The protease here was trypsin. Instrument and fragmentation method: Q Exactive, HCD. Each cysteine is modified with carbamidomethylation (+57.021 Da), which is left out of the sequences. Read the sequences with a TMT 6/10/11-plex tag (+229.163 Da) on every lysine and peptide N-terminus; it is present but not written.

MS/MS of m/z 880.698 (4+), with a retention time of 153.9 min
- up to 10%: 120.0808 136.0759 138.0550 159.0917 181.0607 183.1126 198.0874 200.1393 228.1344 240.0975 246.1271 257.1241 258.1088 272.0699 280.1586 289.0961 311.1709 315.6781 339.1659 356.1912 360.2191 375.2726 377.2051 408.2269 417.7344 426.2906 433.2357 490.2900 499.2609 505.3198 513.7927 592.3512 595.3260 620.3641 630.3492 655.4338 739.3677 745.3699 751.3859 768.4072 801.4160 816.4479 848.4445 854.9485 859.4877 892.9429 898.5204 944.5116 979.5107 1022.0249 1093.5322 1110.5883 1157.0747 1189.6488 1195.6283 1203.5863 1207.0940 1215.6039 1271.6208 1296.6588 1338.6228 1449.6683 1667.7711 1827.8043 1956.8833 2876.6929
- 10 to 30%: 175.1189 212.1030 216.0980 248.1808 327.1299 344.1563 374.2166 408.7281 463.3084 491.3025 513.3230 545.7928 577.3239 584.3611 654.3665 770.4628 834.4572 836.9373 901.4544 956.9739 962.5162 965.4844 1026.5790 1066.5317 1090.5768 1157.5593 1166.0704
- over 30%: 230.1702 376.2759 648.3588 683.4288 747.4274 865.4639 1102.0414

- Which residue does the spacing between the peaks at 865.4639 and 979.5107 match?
  The residue mass of asparagine (N) is 114.0429, which matches the gap of 114.0468.

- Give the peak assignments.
  136.0759,immonium Y
198.0874,internal-SQ-H2O
200.1393,internal-QV-CO
212.1030,internal-NP
216.0980,internal-SQ
228.1344,internal-QV
230.1702,tag ion
240.0975,internal-QE-H2O
257.1241,internal-QQ
258.1088,internal-QE
289.0961,internal-QC
344.1563,internal-SQQ
356.1912,internal-QQV
376.2759,y1+
377.2051,b1+
426.2906,b2-CH4SO+
433.2357,y5++
490.2900,b2+
491.3025,y2+
513.3230,b3-CH4SO+
577.3239,b3+
584.3611,b4-CH4SO+
620.3641,a4+
630.3492,b4-H2O+
648.3588,b4+
654.3665,y3+
683.4288,b5-CH4SO+
747.4274,b5+
751.3859,y4-NH3+
768.4072,y4+
770.4628,b6-CH4SO+
801.4160,y11++
816.4479,b6-H2O+
834.4572,b6+
836.9373,y12++
865.4639,y5+
892.9429,y13-NH3++
898.5204,b7-CH4SO+
901.4544,y13++
944.5116,b7-H2O+
956.9739,y14-NH3++
962.5162,b7+
965.4844,y14++
979.5107,y6+
1022.0249,y15++
1026.5790,b8-CH4SO+
1066.5317,y7+
1090.5768,b8+
1093.5322,y16-NH3++
1102.0414,y16++
1157.0747,y17-H2O++
1157.5593,y17-NH3++
1166.0704,y17++
1189.6488,b9+
1203.5863,y8+
1207.0940,y18-NH3++
1215.6039,y18++

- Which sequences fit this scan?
  M(+15.99)LSAVSQQVQCIQEALREHSNPNYDK
Est. probability: 99%

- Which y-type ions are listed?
  y1, y2, y3, y4, y5, y6, y7, y8, y11, y12, y13, y14, y15, y16, y17 and y18.

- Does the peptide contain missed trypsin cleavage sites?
  No cut occurred after R17, so the count is 1.

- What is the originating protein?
  Cytoplasmic dynein 1 heavy chain 1 (DYNC1H1, Q14204), residues 1967 to 1992.

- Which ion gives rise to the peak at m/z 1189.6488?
  For m/z 1189.6488, the assignment is b9+: the first 9 residues (MLSAVSQQV), charge 1+.